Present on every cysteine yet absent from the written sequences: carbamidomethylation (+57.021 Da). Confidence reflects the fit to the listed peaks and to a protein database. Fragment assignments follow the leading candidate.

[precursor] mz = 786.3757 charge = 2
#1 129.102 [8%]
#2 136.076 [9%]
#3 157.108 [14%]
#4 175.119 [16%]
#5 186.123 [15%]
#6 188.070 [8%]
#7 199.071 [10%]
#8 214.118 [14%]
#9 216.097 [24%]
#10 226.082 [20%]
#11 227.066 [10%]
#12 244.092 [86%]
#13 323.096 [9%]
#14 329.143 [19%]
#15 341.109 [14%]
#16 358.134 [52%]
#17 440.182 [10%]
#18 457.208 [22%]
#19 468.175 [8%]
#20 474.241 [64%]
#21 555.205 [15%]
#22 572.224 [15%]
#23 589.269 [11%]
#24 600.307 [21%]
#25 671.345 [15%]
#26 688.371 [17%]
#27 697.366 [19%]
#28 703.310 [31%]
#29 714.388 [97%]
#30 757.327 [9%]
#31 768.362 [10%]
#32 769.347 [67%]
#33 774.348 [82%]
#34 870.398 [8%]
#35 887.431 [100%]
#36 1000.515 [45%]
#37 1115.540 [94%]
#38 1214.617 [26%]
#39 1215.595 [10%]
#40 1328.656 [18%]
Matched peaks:
y8+ 887.431
y10+ 1115.540
b2+ 244.092
y7+ 774.348
y4+ 474.241
b3+ 358.134
y9+ 1000.515
y6+ 703.310
y11+ 1214.617
a2+ 216.097
b4+ 457.208
b2-H2O+ 226.082
internal-NVD 329.143
y12+ 1328.656
y1+ 175.119
b5-NH3+ 555.205
internal-NV-CO 186.123
b5+ 572.224
internal-NV 214.118
b3-NH3+ 341.109
y1-H2O+ 157.108
y5+ 589.269
b4-NH3+ 440.182
b2-NH3+ 227.066
y7-NH3+ 757.327
y8-NH3+ 870.398
Interpretation: NENVDIIANDQGNR
Confidence in the match: very strong
Next best: none
Chemical formula: C62H102N22O26; Theoretical neutral mass: 1570.7336 Da; Intensity explained: 73%; Bonds covered: 10 of 13; Taxon: Plasmodium falciparum; Observed mass: 1570.737 Da; Stretches of unproven order: N1-E2, Q11-N13

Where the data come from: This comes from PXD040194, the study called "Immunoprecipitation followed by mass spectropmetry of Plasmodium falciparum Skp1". Sample: Plasmodium falciparum 3D7. The proteins had been digested by trypsin. Instrument used: Q Exactive HF. Fragmentation used: HCD.